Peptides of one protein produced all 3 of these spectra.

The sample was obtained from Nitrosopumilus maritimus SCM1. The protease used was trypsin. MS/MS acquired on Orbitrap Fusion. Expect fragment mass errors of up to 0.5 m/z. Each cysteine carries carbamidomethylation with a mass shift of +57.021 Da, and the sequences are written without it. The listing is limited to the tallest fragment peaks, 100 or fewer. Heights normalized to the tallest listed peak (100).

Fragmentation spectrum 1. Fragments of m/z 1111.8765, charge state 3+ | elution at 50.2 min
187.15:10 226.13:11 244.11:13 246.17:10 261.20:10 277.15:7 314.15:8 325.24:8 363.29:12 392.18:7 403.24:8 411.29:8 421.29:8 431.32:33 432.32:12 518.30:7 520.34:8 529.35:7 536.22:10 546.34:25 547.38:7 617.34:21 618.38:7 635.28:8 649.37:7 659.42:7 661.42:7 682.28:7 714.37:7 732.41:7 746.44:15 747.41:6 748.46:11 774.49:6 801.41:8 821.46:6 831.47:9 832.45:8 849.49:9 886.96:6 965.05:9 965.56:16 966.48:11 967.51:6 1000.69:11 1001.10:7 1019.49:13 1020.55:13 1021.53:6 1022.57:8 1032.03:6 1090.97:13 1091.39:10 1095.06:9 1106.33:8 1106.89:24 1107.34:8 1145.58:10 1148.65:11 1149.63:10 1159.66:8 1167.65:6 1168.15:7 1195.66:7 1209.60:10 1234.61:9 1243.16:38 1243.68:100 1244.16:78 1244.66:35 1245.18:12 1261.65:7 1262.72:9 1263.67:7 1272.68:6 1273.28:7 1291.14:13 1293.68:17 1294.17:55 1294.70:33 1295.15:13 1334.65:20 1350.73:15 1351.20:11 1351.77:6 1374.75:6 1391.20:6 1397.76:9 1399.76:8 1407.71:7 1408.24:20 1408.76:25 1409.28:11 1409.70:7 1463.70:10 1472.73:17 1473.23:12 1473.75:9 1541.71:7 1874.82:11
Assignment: VSGFEDLTPVQVEEAKDDLLECIEADGINK 0.99
Fragment matches: 1243.16: y22++, 431.32: y4, 1294.70: b23++, 546.34: y5, 617.34: y6, 1293.68: y23++, 746.44: y7, 244.11: b3, 1019.49: y9, 432.32: y4 13C, 748.46: b7, 226.13: b3-H2O, 1148.65: y10, 261.20: y2, 1463.70: y26-NH3++ or y26-H2O++, 187.15: b2, 831.47: b8-H2O, 849.49: b8, 520.34: b5, 635.28: b6, 1022.57: y18-H2O++, 801.41: b15++, 618.38: y6 13C, 1407.71: y25++, 547.38: y5 13C, 1261.65: y11, 529.35: y5-NH3, 1374.75: y12, 821.46: a8, 1272.68: b12, 747.41: y7 13C

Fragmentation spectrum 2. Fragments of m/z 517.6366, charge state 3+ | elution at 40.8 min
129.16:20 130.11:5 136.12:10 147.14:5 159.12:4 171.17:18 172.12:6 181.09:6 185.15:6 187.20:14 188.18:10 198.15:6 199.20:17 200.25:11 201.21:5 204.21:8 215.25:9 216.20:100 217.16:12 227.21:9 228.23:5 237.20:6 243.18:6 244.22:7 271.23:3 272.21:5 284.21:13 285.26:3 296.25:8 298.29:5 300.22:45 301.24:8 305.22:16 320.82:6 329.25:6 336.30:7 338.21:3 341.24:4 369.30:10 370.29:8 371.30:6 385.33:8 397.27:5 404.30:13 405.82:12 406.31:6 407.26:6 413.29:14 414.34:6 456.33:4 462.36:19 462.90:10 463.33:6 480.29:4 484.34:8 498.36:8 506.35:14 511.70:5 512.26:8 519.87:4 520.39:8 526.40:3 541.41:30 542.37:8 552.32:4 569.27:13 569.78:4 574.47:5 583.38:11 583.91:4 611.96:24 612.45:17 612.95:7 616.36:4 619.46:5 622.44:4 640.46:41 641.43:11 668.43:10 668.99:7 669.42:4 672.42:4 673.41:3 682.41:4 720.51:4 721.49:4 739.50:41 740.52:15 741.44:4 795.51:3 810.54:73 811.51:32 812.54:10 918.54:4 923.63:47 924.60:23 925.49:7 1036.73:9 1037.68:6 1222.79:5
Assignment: TNIGEILAVVHVTGK 0.99
Fragment matches: 216.20: b2, 810.54: y8, 923.63: y9, 739.50: y7, 640.46: y6, 811.51: y8 13C, 541.41: y5, 611.96: y12++, 924.60: y9 13C, 129.16: y1-H2O, 462.36: y9++, 199.20: b2-NH3, 305.22: y3, 740.52: y7 13C, 187.20: y2-NH3, 404.30: y4, 405.82: y8++, 641.43: y6 13C, 583.38: y11++, 369.30: b4-NH3, 668.43: y13++, 1036.73: y10, 542.37: y5 13C, 484.34: y14+++, 498.36: b5-NH3, 204.21: y2, 198.15: b2-H2O, 329.25: b3, 1037.68: y10 13C, 1222.79: y12, 147.14: y1, 456.33: b9++, 622.44: y6-H2O, 795.51: b8-NH3

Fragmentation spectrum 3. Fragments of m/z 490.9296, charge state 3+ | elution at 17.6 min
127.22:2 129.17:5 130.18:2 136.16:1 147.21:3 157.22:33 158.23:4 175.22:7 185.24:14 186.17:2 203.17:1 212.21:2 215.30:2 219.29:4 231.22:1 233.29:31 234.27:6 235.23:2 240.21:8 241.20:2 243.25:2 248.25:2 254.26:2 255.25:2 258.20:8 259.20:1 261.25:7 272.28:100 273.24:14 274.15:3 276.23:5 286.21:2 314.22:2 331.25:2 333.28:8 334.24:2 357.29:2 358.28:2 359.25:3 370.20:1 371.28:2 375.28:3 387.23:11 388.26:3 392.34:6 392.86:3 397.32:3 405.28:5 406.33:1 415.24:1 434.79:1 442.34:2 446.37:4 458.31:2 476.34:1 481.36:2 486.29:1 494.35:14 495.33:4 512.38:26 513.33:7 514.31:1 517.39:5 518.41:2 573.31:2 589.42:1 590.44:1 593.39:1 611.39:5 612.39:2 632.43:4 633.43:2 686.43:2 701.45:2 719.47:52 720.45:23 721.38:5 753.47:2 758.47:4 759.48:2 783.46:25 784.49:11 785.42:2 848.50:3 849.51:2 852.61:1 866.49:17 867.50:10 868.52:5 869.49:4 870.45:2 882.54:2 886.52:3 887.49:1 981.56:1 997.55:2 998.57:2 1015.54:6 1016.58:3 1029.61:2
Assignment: ALEQFVPGGGKDPR 0.99
Fragment matches: 272.28: y2, 157.22: a2 or y1-H2O, 783.46: y8, 185.24: b2, 784.49: y8 13C, 387.23: y3, 258.20: y4++, 175.22: y1, 392.34: y8++, 611.39: y6-H2O, 388.26: y3 13C, 442.34: b4, 882.54: y9, 686.43: y7, 255.25: y2-NH3, 314.22: b3, 612.39: y6-H2O 13C

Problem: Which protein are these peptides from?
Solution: Short-chain dehydrogenase/reductase SDR (Nmar_1043, A9A3K7).

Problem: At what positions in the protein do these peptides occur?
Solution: VSGFEDLTPVQVEEAKDDLLECIEADGINK (219-248), TNIGEILAVVHVTGK (426-440), ALEQFVPGGGKDPR (473-486).

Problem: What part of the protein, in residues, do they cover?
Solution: The protein has 588 residues and they cover 59 of them (10%).